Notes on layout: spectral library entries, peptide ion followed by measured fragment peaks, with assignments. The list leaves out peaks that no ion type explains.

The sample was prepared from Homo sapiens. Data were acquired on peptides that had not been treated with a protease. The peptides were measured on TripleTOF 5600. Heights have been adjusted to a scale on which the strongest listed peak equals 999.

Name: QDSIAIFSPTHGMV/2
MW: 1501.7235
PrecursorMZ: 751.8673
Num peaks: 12
110.072 999 imm H
244.096 401 b2
313.113 504 b3-H2O
331.134 505 b3
443.210 565 y4
498.214 502 b5-NH3
610.322 371 b6-H2O
641.310 423 y6
728.347 619 y7
875.405 352 y8
988.499 591 y9
1059.526 442 y10
ID confidence: 0.99

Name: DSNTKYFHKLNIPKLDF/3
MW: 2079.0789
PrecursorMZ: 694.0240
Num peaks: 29
110.072 114 imm H
120.083 534 imm F
166.088 510 y1
203.066 89 b2
228.135 115 int LN
229.121 228 int LD
263.105 142 y2-H2O
266.163 87 int HK
281.114 794 y2
418.157 207 b4
576.295 166 int KYFH
691.319 134 b6-H2O
709.316 157 b6
843.956 200 b14++
856.375 136 b7
958.004 160 b16++
958.500 212 b16++ 13C
993.443 248 b8
1234.618 156 b10
1331.647 98 b11-NH3
1348.643 215 b11
1433.755 189 a12
1444.729 165 b12-NH3
1461.743 999 b12
1558.788 157 b13
1658.892 181 a14
1669.883 116 b14-NH3
1686.876 640 b14
1799.947 909 b15
ID confidence: 0.90

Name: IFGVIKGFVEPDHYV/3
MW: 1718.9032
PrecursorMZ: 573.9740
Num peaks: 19
120.083 500 imm F
233.166 821 a2
261.163 415 b2
304.165 194 int FGV
350.150 118 int PDH
389.256 100 a4
417.251 71 b4
418.203 147 y3
612.272 122 y5-H2O
630.297 338 y5
741.328 95 y6-H2O
759.328 76 y6
858.400 97 y7
1062.486 290 y9
1190.577 150 y10
1303.657 87 y11
1459.764 999 y13
1606.814 486 y14
1719.915 271 precursor
ID confidence: 0.99

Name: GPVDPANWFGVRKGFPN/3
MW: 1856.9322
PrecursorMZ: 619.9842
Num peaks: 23
120.082 176 imm F
127.089 430 a2
155.083 563 b2
213.087 147 y2-NH3
226.152 127 a3
230.114 453 y2
236.137 111 b3-H2O
254.146 182 b3
312.156 127 int PVD
369.176 404 b4
802.886 97 y14++
857.473 100 y8-NH3
874.485 99 y8
1004.551 121 y9-NH3
1021.560 184 y9
1207.628 127 y10
1304.640 142 y11-NH3
1321.711 105 y11
1392.707 155 y12
1472.748 191 y13-NH3
1489.773 999 y13
1604.806 453 y14
1703.870 98 y15
ID confidence: 0.99

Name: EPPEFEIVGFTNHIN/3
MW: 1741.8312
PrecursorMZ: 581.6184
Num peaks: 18
120.082 526 imm F
199.109 456 a2
209.094 517 b2-H2O
227.106 982 b2
306.148 298 b3-H2O
353.158 404 int TNH
374.174 355 int PEF
383.193 198 y3
497.250 302 y4
503.216 656 int PEFE
598.294 234 y5
600.277 297 b5
711.299 214 b6-H2O
729.305 445 b6
745.361 344 y6
802.376 999 y7
842.399 576 b7
901.459 209 y8
ID confidence: 0.99

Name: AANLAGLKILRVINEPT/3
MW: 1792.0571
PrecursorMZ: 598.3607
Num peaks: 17
115.089 165 a2
217.120 962 y2
257.121 183 b3
342.219 166 a4
370.206 195 b4
441.247 108 b5
739.438 100 b8
788.998 426 b15++
965.622 111 b10
1121.738 155 b11
1333.876 149 b13
1423.865 185 y13
1447.898 272 b14
1558.948 160 b15-H2O
1559.930 179 b15-NH3
1576.964 999 b15
1650.995 172 y15
ID confidence: 0.99